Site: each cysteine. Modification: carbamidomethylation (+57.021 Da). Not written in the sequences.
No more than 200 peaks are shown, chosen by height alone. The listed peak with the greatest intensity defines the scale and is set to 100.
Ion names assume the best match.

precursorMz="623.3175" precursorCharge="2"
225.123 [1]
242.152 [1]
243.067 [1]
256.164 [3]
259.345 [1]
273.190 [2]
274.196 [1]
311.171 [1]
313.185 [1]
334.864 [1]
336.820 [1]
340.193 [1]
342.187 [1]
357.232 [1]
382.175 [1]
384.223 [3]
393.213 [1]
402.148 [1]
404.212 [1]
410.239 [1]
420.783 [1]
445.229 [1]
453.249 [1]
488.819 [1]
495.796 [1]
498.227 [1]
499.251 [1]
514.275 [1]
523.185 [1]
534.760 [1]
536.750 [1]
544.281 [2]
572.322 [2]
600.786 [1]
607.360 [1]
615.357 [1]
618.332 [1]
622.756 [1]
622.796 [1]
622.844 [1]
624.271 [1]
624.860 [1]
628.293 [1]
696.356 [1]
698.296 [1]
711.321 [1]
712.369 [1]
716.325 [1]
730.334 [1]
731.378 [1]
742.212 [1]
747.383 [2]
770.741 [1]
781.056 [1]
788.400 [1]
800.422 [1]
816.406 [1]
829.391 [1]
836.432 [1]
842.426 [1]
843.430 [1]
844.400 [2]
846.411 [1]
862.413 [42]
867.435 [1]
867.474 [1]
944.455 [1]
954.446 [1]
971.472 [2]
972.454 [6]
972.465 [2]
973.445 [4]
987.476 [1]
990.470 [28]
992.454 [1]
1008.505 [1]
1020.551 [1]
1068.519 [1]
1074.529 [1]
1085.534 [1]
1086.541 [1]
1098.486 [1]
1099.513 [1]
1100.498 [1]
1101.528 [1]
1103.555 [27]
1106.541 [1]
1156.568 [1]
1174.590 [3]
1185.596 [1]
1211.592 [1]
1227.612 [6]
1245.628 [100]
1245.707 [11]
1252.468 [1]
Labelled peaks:
* 1245.63 = p
* 862.41 = y6
* 990.47 = y7
* 1103.56 = y8
* 973.45 = y7-NH3
* 1174.59 = y9
* 256.16 = b3
* 384.22 = b4
* 972.47 = y7-H2O
* 844.40 = y6-H2O
* 747.38 = y5
* 971.47 = b8
* 1085.53 = y8-H2O
* 404.21 = y3
* 499.25 = b5
* 1099.51 = b9
* 628.29 = b6
* 842.43 = b7
* 954.45 = b8-NH3
* 313.19 = int ALQ
* 1086.54 = y8-H2O iso1
Best candidate: AALQDEK[+86.0368]EQK (strong, 90%)
Modifications: hydroxyisobutyrylation on K7; Monoisotopic mass: 1244.6248 Da; Error: -3.5 ppm; Intensity explained: 78%; Bonds covered: 9 of 9; Protein match: Cytochrome P450 4B1 (Cyp4b1, Q64462); Location: 266-275; Taxon: Mus musculus; Precursor neutral mass: 1244.620 Da; Residues whose order the peaks leave open: none

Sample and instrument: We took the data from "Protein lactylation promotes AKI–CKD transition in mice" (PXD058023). The sample was prepared from Mus musculus. Sample conditions: material: kidney. Digested with trypsin. Instrument: timsTOF Pro. Multiply charged fragments may be listed at their singly charged m/z, since the data were charge-deconvoluted.